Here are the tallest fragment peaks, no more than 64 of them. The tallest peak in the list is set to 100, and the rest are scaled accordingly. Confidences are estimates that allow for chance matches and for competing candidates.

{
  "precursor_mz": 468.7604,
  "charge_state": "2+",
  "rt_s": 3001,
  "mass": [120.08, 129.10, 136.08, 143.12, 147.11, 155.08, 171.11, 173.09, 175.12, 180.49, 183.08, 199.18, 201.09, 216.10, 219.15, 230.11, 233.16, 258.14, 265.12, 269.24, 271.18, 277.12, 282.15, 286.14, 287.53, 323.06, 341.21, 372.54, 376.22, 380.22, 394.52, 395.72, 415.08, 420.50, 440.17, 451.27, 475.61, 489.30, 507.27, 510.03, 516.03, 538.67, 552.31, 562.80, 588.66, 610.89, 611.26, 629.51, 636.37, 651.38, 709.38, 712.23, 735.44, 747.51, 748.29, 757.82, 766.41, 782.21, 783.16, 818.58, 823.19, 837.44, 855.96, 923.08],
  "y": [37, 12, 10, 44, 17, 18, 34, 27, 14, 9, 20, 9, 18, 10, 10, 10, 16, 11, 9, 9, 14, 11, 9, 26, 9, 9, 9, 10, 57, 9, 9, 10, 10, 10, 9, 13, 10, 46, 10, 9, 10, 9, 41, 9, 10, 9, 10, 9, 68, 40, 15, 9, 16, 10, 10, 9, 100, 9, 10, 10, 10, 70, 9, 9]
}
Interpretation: VADVTYIR (99%)
Modifications: none | Calculated monoisotopic mass: 935.5076 Da | Precursor mass error: -1.5 ppm | Matched intensity: 36% | Cleavages seen: 6 of 7 | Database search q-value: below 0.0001 | Protein's organism: Chlamydomonas reinhardtii | Stretches of unproven order: Y6-I7
Assignments: 136.08 = Imm-Y | 143.12 = a2 | 171.11 = b2 | 175.12 = y1 | 258.14 = a3 | 271.18 = y2-NH3 | 286.14 = b3 | 451.27 = y3 | 552.31 = y4 | 651.38 = y5 | 766.41 = y6 | 837.44 = y7

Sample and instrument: Biological source: Chlamydomonas reinhardtii. Soluble mating secretome separated by SDS-PAGE, gel slices in-gel digested with trypsin; nanoUPLC C18 reversed-phase, 3-35% acetonitrile gradient, Orbitrap Fusion DDA; Mascot search. Proteins were proteolysed with trypsin. The experiment used Orbitrap Fusion as its mass spectrometer.